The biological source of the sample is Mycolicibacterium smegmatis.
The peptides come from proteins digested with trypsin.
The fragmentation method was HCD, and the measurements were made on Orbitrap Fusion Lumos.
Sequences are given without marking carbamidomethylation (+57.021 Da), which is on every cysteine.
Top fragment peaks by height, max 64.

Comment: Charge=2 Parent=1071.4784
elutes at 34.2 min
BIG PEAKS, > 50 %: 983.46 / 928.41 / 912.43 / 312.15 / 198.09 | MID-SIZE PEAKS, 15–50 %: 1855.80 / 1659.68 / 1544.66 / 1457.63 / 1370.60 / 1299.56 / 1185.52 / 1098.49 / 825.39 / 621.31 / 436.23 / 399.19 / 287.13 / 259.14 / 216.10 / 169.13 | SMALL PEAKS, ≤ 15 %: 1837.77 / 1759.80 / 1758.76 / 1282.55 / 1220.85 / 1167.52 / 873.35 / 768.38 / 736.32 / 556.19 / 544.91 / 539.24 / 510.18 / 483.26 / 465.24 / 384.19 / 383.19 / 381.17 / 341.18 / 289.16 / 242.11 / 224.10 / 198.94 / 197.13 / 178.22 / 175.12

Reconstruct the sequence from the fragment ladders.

With a charge of 2+, the precursor at m/z 1071.4784 amounts to 2140.942 Da as a neutral molecule.

y ladder as read from the C-terminus, with water plus a proton (19.018) as the base:
y1 175.12: +156.10 = R
y2 289.16: +114.04 = N
y3 436.23: +147.07 = F
y5 621.31: +185.08 = a gap, perhaps A + N, or G + Q
y6 768.38: +147.07 = F
y7 825.39: +57.01 = G
y8 912.43: +87.04 = S
y9 983.46: +71.03 = A
y10 1098.49: +115.03 = D
y11 1185.52: +87.03 = S
y12 1299.56: +114.04 = N
y13 1370.60: +71.04 = A
y14 1457.63: +87.03 = S
y15 1544.66: +87.03 = S
y16 1659.68: +115.02 = D
y17 1758.76: +99.08 = V
y18 1855.80: +97.04 = P
Step from the final y ion to the whole peptide (MH+): 286.15 = a gap, left open

Series: b; read from: N-terminus; start: a proton (1.007):
b? 216.10: +215.09 = a gap, perhaps N + T, or Q + S
b? 287.13: +71.03 = A
b? 384.19: +97.06 = P
b? 483.26: +99.07 = V

Sequence with mass gaps: <215.09>APVDSSANSDASGF<185.08>FNR.

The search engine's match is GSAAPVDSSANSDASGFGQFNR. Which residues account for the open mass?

GSA weighs 215.091, for the gap of 215.09.
GQ weighs 185.080, for the gap of 185.08.
Whole peptide: calculated 2140.941 Da, measured 2140.942.

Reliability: very high
Ions assigned: b3-H2O at 198.09 | internal PVD at 312.15 | y18(2+) at 928.41 | y9 at 983.46 | y8 at 912.43 | y12 at 1299.56 | y5 at 621.31 | y7 at 825.39 | y11 at 1185.52 | y13 at 1370.60 | internal PV-CO at 169.13 | y16 at 1659.68 | y15 at 1544.66 | y18 at 1855.80 | y3 at 436.23 | b3 at 216.10 | b4 at 287.13 | y10 at 1098.49 | a4 at 259.14 | internal PVDS at 399.19 | y14 at 1457.63 | y6 at 768.38 | internal APVD at 383.19 | y17 at 1758.76 | internal PV at 197.13 | y2 at 289.16 | b5 at 384.19 | b6-H2O at 465.24 | b6 at 483.26 | y1 at 175.12 | y12-NH3 at 1282.55 | y11-H2O at 1167.52